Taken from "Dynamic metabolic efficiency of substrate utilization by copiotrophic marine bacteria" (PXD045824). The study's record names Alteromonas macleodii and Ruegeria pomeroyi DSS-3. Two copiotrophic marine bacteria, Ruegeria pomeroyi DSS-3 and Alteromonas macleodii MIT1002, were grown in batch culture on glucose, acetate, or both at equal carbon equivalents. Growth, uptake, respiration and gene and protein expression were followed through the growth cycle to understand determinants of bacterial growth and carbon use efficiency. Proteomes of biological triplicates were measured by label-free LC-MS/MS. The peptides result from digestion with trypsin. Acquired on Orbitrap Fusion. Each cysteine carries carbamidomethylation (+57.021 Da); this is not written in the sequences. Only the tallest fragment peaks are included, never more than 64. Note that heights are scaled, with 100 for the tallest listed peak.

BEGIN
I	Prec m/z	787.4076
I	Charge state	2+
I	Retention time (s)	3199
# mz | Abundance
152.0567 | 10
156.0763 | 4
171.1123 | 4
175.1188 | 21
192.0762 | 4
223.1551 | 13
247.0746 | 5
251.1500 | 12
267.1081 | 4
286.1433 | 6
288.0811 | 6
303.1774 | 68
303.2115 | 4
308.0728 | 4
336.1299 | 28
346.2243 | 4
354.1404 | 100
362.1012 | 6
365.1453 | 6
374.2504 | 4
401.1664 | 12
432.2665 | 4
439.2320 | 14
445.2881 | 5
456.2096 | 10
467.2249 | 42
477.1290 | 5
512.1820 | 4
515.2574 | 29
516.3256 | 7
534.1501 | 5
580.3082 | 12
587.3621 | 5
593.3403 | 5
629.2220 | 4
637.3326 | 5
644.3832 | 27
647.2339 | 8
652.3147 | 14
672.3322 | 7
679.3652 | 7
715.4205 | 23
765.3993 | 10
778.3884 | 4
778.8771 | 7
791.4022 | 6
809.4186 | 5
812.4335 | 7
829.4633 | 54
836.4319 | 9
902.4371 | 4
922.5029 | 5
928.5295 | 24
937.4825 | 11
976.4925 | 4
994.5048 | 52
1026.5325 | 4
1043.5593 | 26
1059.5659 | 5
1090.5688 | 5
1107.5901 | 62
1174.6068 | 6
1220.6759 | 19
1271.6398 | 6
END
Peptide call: SEHILGTALHPDQR
Posterior probability: 0.99
Modified residues: none
Chemical formula: C67H108N22O22
Calculated monoisotopic mass: 1572.8009 Da
Intensity explained: 63%
Bond coverage: 11 of 13
Neutral mass: 1572.801 Da
Residues the ladder does not order: S1-E2, P11-D12
Matched peaks: 175.12 (y1+); 223.16 (int HI-CO); 251.15 (int HI); 267.11 (int EH); 303.18 (y2+); 336.13 (b3-H2O+); 354.14 (b3+); 439.23 (a4+); 467.22 (b4+); 515.26 (y4+); 580.31 (b5+); 637.33 (b6+); 652.31 (y5+); 679.37 (y12++); 765.40 (y6+); 791.40 (b8-H2O+); 809.42 (b8+); 836.43 (y7+); 922.50 (b9+); 937.48 (y8+); 976.49 (y9-H2O+); 994.50 (y9+); 1059.57 (b10+); 1090.57 (y10-NH3+); 1107.59 (y10+); 1220.68 (y11+); 1271.64 (b12+)
Likely co-fragmented peptide: LGDDMDVNAGAAAAKR/2 at m/z 787.88, with 171.11 (b2+); 303.21 (y2+); 374.25 (y3+); 401.17 (b4+); 445.29 (y4+); 516.33 (y5+); 587.36 (y6+); 644.38 (y7+); 647.23 (b6+); 715.42 (y8+); 829.46 (y9+); 928.53 (y10+); 1043.56 (y11+); 1174.61 (y12+)